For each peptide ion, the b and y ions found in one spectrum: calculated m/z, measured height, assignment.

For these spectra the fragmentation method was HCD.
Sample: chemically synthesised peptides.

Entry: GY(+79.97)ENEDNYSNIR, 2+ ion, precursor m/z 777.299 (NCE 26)
  {175.119, 37} y1
  {288.203, 24} y2
  {301.058, 80} b2
  {402.246, 30} y3
  {430.101, 65} b3
  {489.278, 100} y4
  {544.144, 21} b4
  {627.273, 7} y10 2+
  {652.341, 53} y5
  {673.187, 31} b5
  {748.788, 1} y11 2+
  {766.384, 51} y6
  {788.213, 12} b6
  {881.411, 96} y7
  {902.256, 7} b7
  {1010.454, 52} y8
  {1065.320, 12} b8
  {1124.497, 62} y9
  {1152.352, 2} b9
  {1253.539, 28} y10
  {1266.395, 2} b10
  {1379.479, 4} b11

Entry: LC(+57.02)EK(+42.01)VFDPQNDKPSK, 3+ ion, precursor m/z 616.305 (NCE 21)
  {274.122, 23} b2
  {331.198, 4} y3
  {403.165, 5} b3
  {457.241, 100} y8 2+
  {459.293, 3} y4
  {514.754, 7} y9 2+
  {573.270, 10} b4
  {588.288, 20} y10 2+
  {637.822, 19} y11 2+
  {672.339, 16} b5
  {688.362, 5} y6
  {722.875, 20} y12 2+
  {787.396, 87} y13 2+
  {819.407, 5} b6
  {867.412, 32} y14 2+
  {913.474, 10} y8
  {934.434, 29} b7
  {1028.501, 2} y9
  {1175.569, 2} y10

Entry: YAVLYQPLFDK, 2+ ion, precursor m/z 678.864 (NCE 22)
  {147.113, 3} y1
  {235.108, 100} b2
  {262.140, 13} y2
  {334.176, 93} b3
  {409.208, 9} y3
  {447.260, 32} b4
  {455.737, 5} y7 2+
  {512.279, 4} y8 2+
  {522.292, 1} y4
  {561.813, 35} y9 2+
  {597.332, 2} y10 2+
  {610.324, 13} b5
  {619.345, 45} y5
  {738.382, 11} b6
  {747.404, 25} y6
  {910.467, 76} y7
  {948.519, 2} b8
  {1023.551, 55} y8
  {1095.587, 3} b9
  {1122.619, 27} y9
  {1193.656, 4} y10

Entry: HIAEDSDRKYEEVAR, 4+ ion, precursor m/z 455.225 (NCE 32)
  {173.116, 3} y3 2+
  {175.119, 42} y1
  {246.156, 75} y2
  {251.150, 85} b2
  {322.187, 22} b3
  {345.224, 92} y3
  {350.861, 20} y8 3+
  {389.204, 3} y9 3+
  {405.863, 2} b10 3+
  {418.214, 83} y10 3+
  {447.738, 3} y7 2+
  {448.877, 9} b11 3+
  {451.230, 42} b4
  {456.557, 18} y11 3+
  {462.712, 22} b8 2+
  {474.267, 100} y4
  {491.892, 9} b12 3+
  {499.571, 6} y12 3+
  {523.250, 48} y13 3+
  {525.788, 25} y8 2+
  {526.760, 17} b9 2+
  {560.944, 12} y14 3+
  {566.257, 40} b5
  {583.302, 20} y9 2+
  {603.310, 43} y5
  {608.291, 8} b10 2+
  {626.818, 54} y10 2+
  {653.289, 2} b6
  {672.813, 8} b11 2+
  {684.331, 89} y11 2+
  {737.334, 8} b12 2+
  {748.852, 69} y12 2+
  {766.373, 15} y6
  {768.316, 8} b7
  {784.371, 86} y13 2+
  {924.417, 2} b8

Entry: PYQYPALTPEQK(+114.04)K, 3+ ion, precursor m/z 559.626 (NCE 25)
  {147.113, 3} y1
  {261.123, 4} b2
  {372.206, 74} y5 2+
  {389.182, 8} b3
  {389.251, 2} y2
  {422.730, 21} y6 2+
  {517.309, 4} y3
  {552.245, 16} b4
  {563.317, 3} y9 2+
  {644.848, 2} y10 2+
  {646.352, 6} y4
  {649.298, 2} b5
  {708.878, 1} y11 2+
  {720.335, 43} b6
  {743.405, 100} y5
  {790.409, 1} y12 2+
  {833.419, 35} b7
  {844.452, 16} y6
  {934.467, 12} b8
  {957.536, 4} y7

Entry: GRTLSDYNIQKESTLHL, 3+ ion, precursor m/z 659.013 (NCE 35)
  {132.102, 9} y1
  {214.130, 4} b2
  {242.150, 6} y4 2+
  {269.161, 84} y2
  {315.178, 3} b3
  {315.664, 3} b6 2+
  {382.245, 7} y3
  {397.196, 6} b7 2+
  {414.235, 4} y7 2+
  {428.262, 7} b4
  {454.217, 4} b8 2+
  {483.293, 5} y4
  {510.759, 6} b9 2+
  {515.294, 7} b5
  {570.325, 12} y5
  {574.788, 2} b10 2+
  {630.321, 100} b6
  {673.359, 2} y11 2+
  {699.367, 20} y6
  {703.357, 8} b12 2+
  {793.384, 36} b7
  {797.397, 2} b14 2+
  {827.462, 21} y7
  {830.931, 3} y14 2+
  {907.427, 80} b8
  {955.521, 9} y8
  {1020.511, 20} b9
  {1148.569, 27} b10

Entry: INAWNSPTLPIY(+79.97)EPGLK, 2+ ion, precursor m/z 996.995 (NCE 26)
  {147.113, 1} y1
  {228.134, 6} b2
  {299.171, 17} b3
  {414.271, 16} y4
  {485.251, 5} b4
  {543.314, 4} y5
  {599.294, 7} b5
  {654.336, 4} y11 2+
  {686.326, 11} b6
  {697.852, 1} y12 2+
  {786.343, 7} y6
  {847.913, 2} y14 2+
  {883.432, 2} y15 2+
  {996.480, 100} y8
  {1109.564, 7} y9
  {1210.612, 5} y10
  {1307.665, 47} y11
  {1394.697, 18} y12
  {1508.740, 11} y13
  {1579.719, 1} b13
  {1694.819, 2} y14

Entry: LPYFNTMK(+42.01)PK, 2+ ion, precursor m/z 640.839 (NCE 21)
  {211.144, 13} b2
  {244.166, 16} y2
  {374.207, 8} b3
  {414.271, 5} y3
  {521.276, 5} b4
  {535.771, 15} y8 2+
  {545.312, 4} y4
  {584.297, 100} y9 2+
  {635.319, 3} b5
  {646.359, 6} y5
  {736.366, 1} b6
  {760.402, 16} y6
  {867.407, 1} b7
  {907.471, 16} y7
  {1037.512, 11} b8
  {1070.534, 25} y8
  {1167.587, 4} y9

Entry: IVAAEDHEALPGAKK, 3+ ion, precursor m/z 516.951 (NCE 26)
  {213.160, 12} b2
  {475.775, 2} y9 2+
  {500.319, 5} y5
  {533.288, 2} y10 2+
  {597.809, 3} y11 2+
  {633.328, 7} y12 2+
  {668.846, 100} y13 2+
  {684.440, 2} y7
  {718.381, 19} y14 2+

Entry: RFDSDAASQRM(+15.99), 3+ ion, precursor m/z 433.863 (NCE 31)
  {166.053, 5} y1
  {269.126, 6} y4 2+
  {304.177, 2} b2
  {304.645, 2} y5 2+
  {311.135, 1} b5 2+
  {322.154, 7} y2
  {419.204, 14} b3
  {450.213, 16} y3
  {506.236, 11} b4
  {537.245, 63} y4
  {608.282, 19} y5
  {621.263, 100} b5
  {679.319, 4} y6
  {692.300, 53} b6
  {763.337, 9} b7

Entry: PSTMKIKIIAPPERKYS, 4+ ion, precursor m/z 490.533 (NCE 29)
  {106.050, 15} y1
  {185.092, 20} b2
  {277.158, 5} y4 2+
  {286.140, 5} b3
  {393.731, 15} b7 2+
  {394.242, 10} b11 3+
  {434.591, 10} y11 3+
  {438.732, 100} y7 2+
  {450.273, 20} b8 2+
  {472.285, 5} y12 3+
  {474.251, 30} y8 2+
  {506.815, 5} b9 2+
  {530.793, 20} y9 2+
  {542.333, 25} b10 2+
  {545.275, 10} b5
  {587.335, 50} y10 2+
  {592.346, 35} y15 3+
  {618.694, 5} b16 3+
  {621.357, 75} y16 3+
  {651.382, 10} y11 2+
  {658.359, 10} b6
  {682.352, 5} y5
  {779.405, 30} y6
  {876.457, 30} y7
  {947.495, 10} y8